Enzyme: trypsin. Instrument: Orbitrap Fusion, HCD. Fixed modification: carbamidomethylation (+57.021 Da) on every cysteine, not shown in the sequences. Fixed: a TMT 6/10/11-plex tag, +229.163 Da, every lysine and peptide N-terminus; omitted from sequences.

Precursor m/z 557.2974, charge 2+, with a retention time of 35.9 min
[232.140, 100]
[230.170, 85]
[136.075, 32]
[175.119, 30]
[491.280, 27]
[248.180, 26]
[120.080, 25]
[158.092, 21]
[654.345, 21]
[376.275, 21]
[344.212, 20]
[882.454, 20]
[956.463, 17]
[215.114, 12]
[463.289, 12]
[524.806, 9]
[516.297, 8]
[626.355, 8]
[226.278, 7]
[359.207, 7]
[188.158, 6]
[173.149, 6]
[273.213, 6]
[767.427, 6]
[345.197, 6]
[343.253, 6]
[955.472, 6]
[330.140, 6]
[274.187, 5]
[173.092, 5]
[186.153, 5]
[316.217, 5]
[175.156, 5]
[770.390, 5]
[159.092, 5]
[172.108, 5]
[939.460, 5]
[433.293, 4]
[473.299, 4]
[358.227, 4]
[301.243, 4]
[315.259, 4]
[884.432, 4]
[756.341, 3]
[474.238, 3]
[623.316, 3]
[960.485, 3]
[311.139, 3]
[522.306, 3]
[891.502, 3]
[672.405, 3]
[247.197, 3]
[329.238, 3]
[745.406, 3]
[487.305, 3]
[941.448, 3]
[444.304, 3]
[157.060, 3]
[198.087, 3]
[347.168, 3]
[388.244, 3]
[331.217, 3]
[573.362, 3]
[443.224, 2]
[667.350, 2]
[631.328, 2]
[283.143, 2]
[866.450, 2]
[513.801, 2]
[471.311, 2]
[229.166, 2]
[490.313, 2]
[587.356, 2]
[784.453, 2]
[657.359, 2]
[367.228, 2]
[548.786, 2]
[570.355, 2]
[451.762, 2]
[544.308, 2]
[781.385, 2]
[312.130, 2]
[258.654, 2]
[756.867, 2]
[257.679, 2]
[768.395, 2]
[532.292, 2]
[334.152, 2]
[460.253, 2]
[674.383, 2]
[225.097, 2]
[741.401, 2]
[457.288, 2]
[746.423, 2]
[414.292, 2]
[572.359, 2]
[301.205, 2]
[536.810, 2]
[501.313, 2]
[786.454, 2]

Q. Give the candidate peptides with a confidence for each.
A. NFYLDGR
Probability correct: 99%

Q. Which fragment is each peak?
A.
- Imm-F, 120.080
- Imm-Y, 136.075
- y1-NH3, 158.092
- y1, 175.119
- y2-NH3, 215.114
- intact tag, 230.170
- y2, 232.140
- int. FY-CO, 283.143
- int. FY, 311.139
- a1, 316.217
- y3-NH3, 330.140
- b1, 344.212
- y3, 347.168
- y4-NH3, 443.224
- y4, 460.253
- a2, 463.289
- b2, 491.280
- parent-NH3 2+, 548.786
- y5, 623.316
- a3, 626.355
- b3, 654.345
- b4, 767.427
- b5, 882.454

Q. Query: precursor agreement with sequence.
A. The error is -1.3 ppm, given a calculated m/z of 557.2982.

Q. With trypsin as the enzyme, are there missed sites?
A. None.

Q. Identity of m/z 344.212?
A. At m/z 344.212: b1, corresponding to the first residue (N), charge 1+.